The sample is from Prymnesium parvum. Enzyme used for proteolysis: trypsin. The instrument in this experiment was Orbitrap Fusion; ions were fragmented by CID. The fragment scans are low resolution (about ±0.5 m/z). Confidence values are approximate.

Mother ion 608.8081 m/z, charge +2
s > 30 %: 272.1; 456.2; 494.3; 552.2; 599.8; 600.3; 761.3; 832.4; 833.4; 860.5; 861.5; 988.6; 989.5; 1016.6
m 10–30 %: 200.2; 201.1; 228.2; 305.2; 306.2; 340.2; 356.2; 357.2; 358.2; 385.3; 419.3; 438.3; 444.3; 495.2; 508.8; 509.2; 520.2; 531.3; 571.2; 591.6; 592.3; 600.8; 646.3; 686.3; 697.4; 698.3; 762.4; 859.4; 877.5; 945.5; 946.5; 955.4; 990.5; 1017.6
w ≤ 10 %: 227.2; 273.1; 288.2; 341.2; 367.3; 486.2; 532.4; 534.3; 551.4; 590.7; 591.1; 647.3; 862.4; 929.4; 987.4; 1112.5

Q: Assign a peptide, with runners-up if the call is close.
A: SLALADDGGELR, confident, 99%

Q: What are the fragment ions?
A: 832.4: y8, 600.3: precursor-18^2+, 761.3: y7, 833.4: y8 isotope, 272.1: b3, 1016.6: y10, 456.2: b5, 385.3: b4, 762.4: y7 isotope, 201.1: b2, 357.2: a4, 945.5: y9, 531.3: y5, 508.8: y10^2+, 946.5: y9 isotope, 686.3: b7, 646.3: y6, 438.3: b5-18, 1017.6: y10 isotope, 367.3: b4-18, 532.4: y5 isotope, 288.2: y2, 647.3: y6 isotope, 929.4: b10

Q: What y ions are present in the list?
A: y2, y5, y6, y7, y8, y9 and y10.

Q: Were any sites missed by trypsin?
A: None present.

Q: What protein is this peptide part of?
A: NAD(P)-binding domain-containing protein (AB1Y20_008728, A0AB34IR53), residues 214 to 225.